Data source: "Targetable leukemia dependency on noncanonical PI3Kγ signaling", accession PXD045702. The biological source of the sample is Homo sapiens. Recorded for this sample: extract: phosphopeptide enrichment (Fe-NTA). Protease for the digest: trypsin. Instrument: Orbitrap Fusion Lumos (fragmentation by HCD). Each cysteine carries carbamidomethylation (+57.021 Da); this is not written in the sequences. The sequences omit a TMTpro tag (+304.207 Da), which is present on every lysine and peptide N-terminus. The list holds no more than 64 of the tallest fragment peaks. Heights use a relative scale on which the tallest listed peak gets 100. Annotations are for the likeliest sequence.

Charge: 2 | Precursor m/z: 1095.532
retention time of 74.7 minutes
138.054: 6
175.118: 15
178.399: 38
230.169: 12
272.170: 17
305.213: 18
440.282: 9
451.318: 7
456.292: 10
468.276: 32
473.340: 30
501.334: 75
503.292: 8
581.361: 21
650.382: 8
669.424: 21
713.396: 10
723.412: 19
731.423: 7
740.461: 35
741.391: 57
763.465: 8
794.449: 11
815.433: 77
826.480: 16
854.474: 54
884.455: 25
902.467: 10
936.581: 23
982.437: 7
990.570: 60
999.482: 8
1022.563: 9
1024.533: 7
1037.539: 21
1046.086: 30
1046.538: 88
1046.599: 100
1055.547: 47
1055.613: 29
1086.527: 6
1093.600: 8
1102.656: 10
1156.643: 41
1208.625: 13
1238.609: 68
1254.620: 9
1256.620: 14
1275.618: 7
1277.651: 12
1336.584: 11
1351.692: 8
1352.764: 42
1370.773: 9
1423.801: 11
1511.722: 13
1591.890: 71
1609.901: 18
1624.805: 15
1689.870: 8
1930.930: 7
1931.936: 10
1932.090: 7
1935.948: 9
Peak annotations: 1046.54 p-H3PO4++ | 815.43 y7 | 1238.61 y12-H3PO4 | 741.39 b3 | 854.47 b4 | 468.28 b1 | 884.46 y8-H3PO4 | 581.36 b2 | 305.21 whole tag | 826.48 a4 | 175.12 y1 | 1624.81 y15-H3PO4 | 1511.72 y14-H3PO4 | 1208.63 b8 | 1277.65 b9-H3PO4 | 1336.58 y12 | 713.40 a3 | 440.28 a1 | 1022.56 b6 | 1351.69 y13-H3PO4 | 1093.60 b7 | 503.29 y4 | 999.48 y9-H3PO4 | 982.44 y8 | 1086.53 p-H2O++
ID: YLCIPAADS[Phospho]PSQNLTR
Match confidence: 99%
Alternative assignments: none in contention
Elemental formula: C85[13C]7H150N23[15N]2O32PS
Calculated monoisotopic mass: 2189.0513 Da
Intensity explained: 40%
Backbone bonds with an ion: 10 of 15
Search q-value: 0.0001
Organism: Homo sapiens